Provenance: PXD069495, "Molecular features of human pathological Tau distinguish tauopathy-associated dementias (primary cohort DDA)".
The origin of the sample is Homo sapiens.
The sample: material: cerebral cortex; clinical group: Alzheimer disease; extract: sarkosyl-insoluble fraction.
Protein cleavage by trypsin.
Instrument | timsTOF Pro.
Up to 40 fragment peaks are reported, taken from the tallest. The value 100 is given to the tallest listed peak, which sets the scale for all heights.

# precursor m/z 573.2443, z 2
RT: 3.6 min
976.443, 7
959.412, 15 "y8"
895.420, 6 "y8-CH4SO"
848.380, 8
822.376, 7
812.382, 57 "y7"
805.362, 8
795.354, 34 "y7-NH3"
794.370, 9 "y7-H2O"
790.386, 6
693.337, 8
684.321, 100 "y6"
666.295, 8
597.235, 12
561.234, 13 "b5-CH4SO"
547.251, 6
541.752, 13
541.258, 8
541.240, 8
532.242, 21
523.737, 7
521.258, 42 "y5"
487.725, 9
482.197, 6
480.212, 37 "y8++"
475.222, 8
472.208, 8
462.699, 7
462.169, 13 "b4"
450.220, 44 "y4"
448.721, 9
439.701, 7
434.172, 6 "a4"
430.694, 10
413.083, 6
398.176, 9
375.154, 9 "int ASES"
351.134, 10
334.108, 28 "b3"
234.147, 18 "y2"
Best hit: DAM[Oxidation]QYASESK, almost certain
PTMs: oxidation on M3
Theoretical neutral mass: 1144.4707 Da
Matched intensity: 67%
Backbone bonds with an ion: 6 of 9
From protein: Clathrin heavy chain 1 (CLTC, Q00610)
Residues: 1536-1545
Species: Homo sapiens
Observed mass: 1144.474 Da